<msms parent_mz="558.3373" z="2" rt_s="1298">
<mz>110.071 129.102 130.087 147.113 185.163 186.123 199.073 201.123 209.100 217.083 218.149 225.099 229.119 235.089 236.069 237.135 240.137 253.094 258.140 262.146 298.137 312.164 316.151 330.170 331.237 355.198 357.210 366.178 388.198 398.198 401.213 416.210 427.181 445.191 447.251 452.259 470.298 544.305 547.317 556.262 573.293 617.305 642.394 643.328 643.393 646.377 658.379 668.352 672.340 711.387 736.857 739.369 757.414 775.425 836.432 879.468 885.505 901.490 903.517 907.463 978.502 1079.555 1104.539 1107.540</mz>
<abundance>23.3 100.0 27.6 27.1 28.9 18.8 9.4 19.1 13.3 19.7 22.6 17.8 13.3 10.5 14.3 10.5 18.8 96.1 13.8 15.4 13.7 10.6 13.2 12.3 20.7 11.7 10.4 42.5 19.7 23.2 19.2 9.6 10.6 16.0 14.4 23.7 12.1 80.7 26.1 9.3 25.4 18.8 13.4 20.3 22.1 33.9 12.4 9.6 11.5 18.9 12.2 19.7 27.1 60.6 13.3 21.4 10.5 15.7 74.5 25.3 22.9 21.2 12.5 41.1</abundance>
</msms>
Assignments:
129.102  y1-18
903.517  y8
775.425  y7
646.377  y6
185.163  a2
130.087  y1-17
757.414  y7-18
147.113  y1
547.317  y5
452.259  y8^2
218.149  y2
331.237  y3
201.123  y2-17
445.191  internal EVTD
316.151  internal VTD
330.170  internal EVT
470.298  b4
885.505  y8-18
Top candidate: LVKEVTDLAK
Reliability: almost certain, 99%
Next best: none close
Mods: none; Elemental formula: C50H90N12O16; Precursor mass error: +0.2 ppm; Matched intensity: 37%; Backbone bonds with an ion: 7 of 9; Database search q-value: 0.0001; Source protein: Albumin (ALB, P49065); Position in protein: 66-75; Observed mass: 1114.660 Da; Residues the ladder does not order: L1-V2, T6-D7

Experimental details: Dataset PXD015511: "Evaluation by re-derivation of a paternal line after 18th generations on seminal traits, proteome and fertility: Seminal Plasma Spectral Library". The specimen is from Oryctolagus cuniculus. Sample conditions: strain: paternal line R; material: seminal plasma; extract: 1D SDS-PAGE gel slices, in-gel trypsin digest. Digestion of the proteins employed trypsin. Instrument for these spectra: TripleTOF 5600.